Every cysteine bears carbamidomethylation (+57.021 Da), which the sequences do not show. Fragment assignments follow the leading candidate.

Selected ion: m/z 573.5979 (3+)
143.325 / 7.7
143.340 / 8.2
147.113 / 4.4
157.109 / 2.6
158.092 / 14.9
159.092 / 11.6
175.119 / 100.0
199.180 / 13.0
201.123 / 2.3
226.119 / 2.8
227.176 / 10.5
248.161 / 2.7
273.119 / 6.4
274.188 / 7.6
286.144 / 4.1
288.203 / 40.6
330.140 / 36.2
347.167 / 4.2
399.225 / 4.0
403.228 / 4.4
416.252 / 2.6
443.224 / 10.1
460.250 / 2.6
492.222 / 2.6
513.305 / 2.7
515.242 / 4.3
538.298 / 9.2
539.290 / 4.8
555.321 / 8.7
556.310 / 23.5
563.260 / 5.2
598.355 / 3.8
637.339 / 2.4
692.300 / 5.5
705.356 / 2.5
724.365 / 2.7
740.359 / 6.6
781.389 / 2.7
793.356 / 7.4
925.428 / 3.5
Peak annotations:
- 159.09: Imm-W
- 793.36: y7
- 740.36: b8
- 692.30: y6
- 563.26: y5
- 147.11: y1
- 515.24: b5
- 492.22: y4
Interpretation: GN[Deamidated]DKVPGAWTEACGQK, 0.85
Modified residues: deamidation on N2
Monoisotopic mass: 1717.7730 Da
Mass error: -0.6 ppm
Backbone bonds with an ion: 7 of 15
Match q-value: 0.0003

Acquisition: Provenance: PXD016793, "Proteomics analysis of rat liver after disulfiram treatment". The origin of the sample is Rattus norvegicus. The proteins had been digested by trypsin. The instrument was Q Exactive, and the fragmentation method was HCD.